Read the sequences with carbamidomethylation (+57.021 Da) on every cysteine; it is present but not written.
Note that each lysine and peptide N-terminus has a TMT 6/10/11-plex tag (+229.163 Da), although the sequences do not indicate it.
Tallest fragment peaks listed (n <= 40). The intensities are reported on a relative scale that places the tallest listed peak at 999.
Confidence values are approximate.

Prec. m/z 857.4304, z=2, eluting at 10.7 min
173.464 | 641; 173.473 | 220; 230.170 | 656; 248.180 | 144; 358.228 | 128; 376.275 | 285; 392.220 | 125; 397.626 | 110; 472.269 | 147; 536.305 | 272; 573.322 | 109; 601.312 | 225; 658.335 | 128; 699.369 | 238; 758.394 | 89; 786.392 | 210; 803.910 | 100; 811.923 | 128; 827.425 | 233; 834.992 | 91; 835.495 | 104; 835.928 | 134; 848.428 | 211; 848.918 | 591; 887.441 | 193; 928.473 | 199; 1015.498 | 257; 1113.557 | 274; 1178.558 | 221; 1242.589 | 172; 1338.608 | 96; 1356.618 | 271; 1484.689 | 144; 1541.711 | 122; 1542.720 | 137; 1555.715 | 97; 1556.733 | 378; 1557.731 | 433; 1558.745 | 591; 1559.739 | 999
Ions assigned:
ion	m/z
y1	376.275
y2	536.305
y3	699.369
y4	827.425
y5	928.473
y7	1113.557
y8	1242.589
b2	358.228
b3	472.269
b4	601.312
b5	658.335
b6	786.392
b7	887.441
b8	1015.498
b9	1178.558
b10	1338.608
a4	573.322
a6	758.394
prec-H2O^2+	848.428
prec-NH3^2+	848.918
intact tag	230.170
ID: GANEGQTQYCK
Confidence in the match: firm
Modifications: only the fixed ones
Formula: C66[13C]8H118N18[15N]2O24S
Calculated mass: 1712.8558 Da
Share of listed intensity explained: 50%
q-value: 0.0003
Protein match: VASt domain-containing protein (CTHT_0038360, G0S8K0)
Location: 906-916
Observed mass: 1712.846 Da

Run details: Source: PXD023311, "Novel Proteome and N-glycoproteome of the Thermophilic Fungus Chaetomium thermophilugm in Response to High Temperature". The sample material stems from Thermochaetoides thermophila. Sample conditions: strain: CGMCC 3.17990; material: mycelium; medium: CCM medium; time: 3 days growth; temperature: 30, 50 and 55 °C mixed in one TMT set; fraction: 13. The peptides come from proteins digested with trypsin. MS2 spectra: HCD, acquired on Q Exactive Plus.